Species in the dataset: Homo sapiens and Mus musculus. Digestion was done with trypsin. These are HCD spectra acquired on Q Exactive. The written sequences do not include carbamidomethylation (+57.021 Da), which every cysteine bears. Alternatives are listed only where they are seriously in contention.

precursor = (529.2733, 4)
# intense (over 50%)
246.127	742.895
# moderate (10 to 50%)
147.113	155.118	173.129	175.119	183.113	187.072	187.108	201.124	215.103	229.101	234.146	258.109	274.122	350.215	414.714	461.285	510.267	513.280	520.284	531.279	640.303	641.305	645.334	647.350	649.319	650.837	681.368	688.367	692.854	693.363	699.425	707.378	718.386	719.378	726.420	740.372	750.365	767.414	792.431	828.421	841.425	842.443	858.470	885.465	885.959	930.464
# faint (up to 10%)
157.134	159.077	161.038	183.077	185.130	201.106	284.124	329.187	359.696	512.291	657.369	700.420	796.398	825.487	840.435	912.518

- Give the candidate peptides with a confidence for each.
  CIAGEVAIVRDPDAGEGTKR
Probability: 0.99

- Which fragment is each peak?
  175.119  y1
461.285  y4
647.350  y6
718.386  y7
359.696  y7(2+)
930.464  y9
650.837  y12(2+)
707.378  y13(2+)
742.895  y14(2+)
792.431  y15(2+)
885.465  y17(2+)
274.122  b2
796.398  b8-H2O
246.127  a2
258.109  AGE internal
284.124  PDA internal
885.959  y17(2+) iso1

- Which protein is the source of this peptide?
  DmX-like protein 2 (DMXL2, Q8TDJ6, Homo sapiens), residues 1374 to 1393; it is shared, with other genes numbering 1.

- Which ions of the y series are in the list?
  y1, y4, y6, y7, y9, y12, y13, y14, y15 and y17.

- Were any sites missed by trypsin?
  Total missed: 2 (after R10 and K19).

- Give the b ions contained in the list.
  b2.